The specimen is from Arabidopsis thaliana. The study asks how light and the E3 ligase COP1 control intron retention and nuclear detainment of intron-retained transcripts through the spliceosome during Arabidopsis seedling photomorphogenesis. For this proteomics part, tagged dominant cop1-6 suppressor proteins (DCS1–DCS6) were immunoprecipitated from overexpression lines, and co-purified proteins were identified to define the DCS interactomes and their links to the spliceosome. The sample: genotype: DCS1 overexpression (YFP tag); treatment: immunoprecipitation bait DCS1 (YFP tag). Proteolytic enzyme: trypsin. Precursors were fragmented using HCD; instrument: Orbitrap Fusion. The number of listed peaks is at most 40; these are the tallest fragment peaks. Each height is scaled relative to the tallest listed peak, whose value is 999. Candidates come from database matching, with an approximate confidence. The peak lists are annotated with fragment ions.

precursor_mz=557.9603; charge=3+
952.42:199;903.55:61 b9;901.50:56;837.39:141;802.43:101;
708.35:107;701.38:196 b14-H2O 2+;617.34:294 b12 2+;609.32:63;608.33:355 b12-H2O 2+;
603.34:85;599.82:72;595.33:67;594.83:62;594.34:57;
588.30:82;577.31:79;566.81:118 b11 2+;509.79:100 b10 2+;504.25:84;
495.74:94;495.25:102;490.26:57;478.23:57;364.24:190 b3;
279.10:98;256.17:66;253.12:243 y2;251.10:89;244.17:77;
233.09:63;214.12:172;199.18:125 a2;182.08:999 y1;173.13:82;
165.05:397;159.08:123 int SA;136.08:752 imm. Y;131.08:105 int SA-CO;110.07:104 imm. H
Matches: {"IIHGKPSGIDNTVSAY": "90%"}
Elemental formula: C74H118N20O24
Cleavages seen: 7 of 15
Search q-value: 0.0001
Peptide ends: one end was not made by the enzyme
Order not fixed by the main ion series: I1-H3, G4-I9, V13-S14